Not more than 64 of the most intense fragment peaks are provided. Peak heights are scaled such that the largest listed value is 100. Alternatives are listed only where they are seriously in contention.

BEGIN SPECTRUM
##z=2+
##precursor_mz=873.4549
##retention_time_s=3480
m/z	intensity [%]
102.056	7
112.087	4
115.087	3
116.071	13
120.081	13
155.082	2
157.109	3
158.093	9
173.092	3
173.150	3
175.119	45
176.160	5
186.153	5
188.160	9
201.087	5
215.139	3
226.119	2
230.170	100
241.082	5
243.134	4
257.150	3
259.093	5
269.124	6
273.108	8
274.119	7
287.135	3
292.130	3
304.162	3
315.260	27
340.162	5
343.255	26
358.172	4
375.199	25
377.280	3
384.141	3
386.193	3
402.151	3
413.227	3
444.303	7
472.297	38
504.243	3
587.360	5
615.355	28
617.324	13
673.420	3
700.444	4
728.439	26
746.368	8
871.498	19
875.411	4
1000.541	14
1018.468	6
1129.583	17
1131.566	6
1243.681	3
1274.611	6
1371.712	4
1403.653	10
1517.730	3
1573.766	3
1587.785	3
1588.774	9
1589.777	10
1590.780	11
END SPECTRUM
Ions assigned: 175.119 -> y(1) +R, 304.162 -> y(2) +E, 375.199 -> y(3) +A, 504.243 -> y(4) +E, 617.324 -> y(5) +I, 746.368 -> y(6) +E, 875.411 -> y(7) +E, 1018.468 -> y(8) +E[Methyl], 1274.611 -> y(10) +E[Methyl]L, 1403.653 -> y(11) +E, 343.255 -> b(1) +[TMT6plex]-I, 472.297 -> b(2) +E, 615.355 -> b(3) +E[Methyl], 728.439 -> b(4) +L, 871.498 -> b(5) +E[Methyl], 1000.541 -> b(6) +E, 1129.583 -> b(7) +E, 1371.712 -> b(9) +IE, 157.109 -> y(1)-H2O, 158.093 -> y(1)-NH3, 287.135 -> y(2)-NH3, 358.172 -> y(3)-NH3, 315.260 -> a(1), 444.303 -> a(2), 587.360 -> a(3), 700.444 -> a(4), 173.092 -> int. EA-CO, 201.087 -> int. EA, 215.139 -> int. EI-CO, 241.082 -> int. EE-H2O, 243.134 -> int. EI, 257.150 -> int. E[Methyl]L, 259.093 -> int. EE, 273.108 -> int. EE[Methyl], 384.141 -> int. E[Methyl]EE-H2O, 386.193 -> int. EE[Methyl]L, 402.151 -> int. E[Methyl]EE, 102.056 -> imm. E, 112.087 -> imm. R-NH3, 230.170 -> cleaved tag
Best candidate: [TMT6plex]-IEE[Methyl]LE[Methyl]EEIEAER 45%; [TMT6plex]-IEE[Methyl]LE[Methyl]EELEAER 45%
Leucine and isoleucine cannot be told apart here.
Neutral mass: 1744.895 Da

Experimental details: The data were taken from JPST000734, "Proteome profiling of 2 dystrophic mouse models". Organism of origin: Mus musculus. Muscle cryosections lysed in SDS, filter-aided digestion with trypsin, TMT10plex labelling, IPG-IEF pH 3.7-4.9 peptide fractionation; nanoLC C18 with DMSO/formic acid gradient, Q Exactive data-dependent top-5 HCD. Sample details: strain: C57BL/6 background; material: tibialis anterior muscle; health: mixed: healthy and Duchenne muscular dystrophy models; multiplexed genotypes: wild type, mdx, mdx52 (3 mice each); fraction: IEF fraction 18. The peptides result from digestion with trypsin. Measured on Q Exactive (HCD).